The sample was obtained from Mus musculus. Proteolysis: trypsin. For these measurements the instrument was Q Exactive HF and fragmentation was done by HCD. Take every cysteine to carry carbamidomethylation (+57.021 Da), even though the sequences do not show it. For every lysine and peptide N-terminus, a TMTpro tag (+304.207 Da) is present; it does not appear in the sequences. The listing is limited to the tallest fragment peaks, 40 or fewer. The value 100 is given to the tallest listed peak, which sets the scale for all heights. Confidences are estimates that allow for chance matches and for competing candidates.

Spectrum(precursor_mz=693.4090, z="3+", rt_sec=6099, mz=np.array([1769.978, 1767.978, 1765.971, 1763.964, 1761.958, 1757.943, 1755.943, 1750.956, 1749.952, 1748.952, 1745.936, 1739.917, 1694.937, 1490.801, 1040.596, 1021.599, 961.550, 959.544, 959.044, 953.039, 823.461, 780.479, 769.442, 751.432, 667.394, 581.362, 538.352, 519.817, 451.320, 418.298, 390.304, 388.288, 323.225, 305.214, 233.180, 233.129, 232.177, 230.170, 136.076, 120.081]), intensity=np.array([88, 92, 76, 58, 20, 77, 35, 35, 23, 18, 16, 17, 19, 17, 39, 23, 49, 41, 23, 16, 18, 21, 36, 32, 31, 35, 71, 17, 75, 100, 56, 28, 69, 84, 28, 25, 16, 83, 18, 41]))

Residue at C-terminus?
Lysine, i.e. K.

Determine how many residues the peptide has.
12 residues.

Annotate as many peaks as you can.
451.320	y1
538.352	y2
667.394	y3
780.479	y4
1040.596	y6
418.298	b1
581.362	b2
769.442	b4
519.817	b6(2+)
751.432	b4-18
1021.599	b6-17
390.304	a1
136.076	imm Y
305.214	cleaved tag

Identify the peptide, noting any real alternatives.
* LYSTIRPYLESK [almost certain]

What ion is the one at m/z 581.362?
m/z 581.362 is b2: the first 2 residues (LY), charge 1+.

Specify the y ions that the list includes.
y1, y2, y3, y4 and y6.

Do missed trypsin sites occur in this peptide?
None present.